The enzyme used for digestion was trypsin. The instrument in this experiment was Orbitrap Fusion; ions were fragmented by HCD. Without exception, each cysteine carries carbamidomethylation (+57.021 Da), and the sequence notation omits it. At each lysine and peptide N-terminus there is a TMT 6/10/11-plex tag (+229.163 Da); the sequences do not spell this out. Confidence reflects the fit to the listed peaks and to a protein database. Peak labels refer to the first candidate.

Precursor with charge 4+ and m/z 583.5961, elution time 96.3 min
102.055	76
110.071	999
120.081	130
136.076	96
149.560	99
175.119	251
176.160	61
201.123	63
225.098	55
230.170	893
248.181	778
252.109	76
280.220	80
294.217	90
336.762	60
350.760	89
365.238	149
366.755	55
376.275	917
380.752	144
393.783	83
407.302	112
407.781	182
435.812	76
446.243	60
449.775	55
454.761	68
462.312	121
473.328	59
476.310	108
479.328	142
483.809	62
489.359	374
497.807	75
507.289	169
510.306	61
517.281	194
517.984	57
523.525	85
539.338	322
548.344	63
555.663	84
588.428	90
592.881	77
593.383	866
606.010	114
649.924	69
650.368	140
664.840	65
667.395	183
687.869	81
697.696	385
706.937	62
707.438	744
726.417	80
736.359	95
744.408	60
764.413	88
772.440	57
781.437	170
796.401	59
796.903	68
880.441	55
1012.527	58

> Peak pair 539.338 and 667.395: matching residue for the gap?
The match is glutamine (Q): gap 128.057, residue mass 128.059.

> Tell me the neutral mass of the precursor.
The m/z less the proton mass (1.00728), all multiplied by 4, is 2330.355 Da.

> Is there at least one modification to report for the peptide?
None to report.

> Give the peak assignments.
376.275  y1
539.338  y2
667.395  y3
781.437  y4
687.869  y9++
294.217  b1++
350.760  b2++
407.302  b3++
435.812  b4++
479.328  b5++
593.383  b7++
649.924  b8++
707.438  b9++
555.663  b11+++
650.368  y3-NH3
764.413  y4-NH3
201.123  internal SL
252.109  internal HN
110.071  imm. H
136.076  imm. Y
230.170  tag ion

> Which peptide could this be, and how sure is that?
KLLGSLDIDHNQYK, probability 0.99

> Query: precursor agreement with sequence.
Theoretical m/z 583.5964; mass error -0.6 ppm.

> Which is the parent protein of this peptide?
Myosin-7 (MYH7, P79293), residues 744 to 757 (not unique: other genes encoding it, 20).

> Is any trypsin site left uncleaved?
1 found, after K1.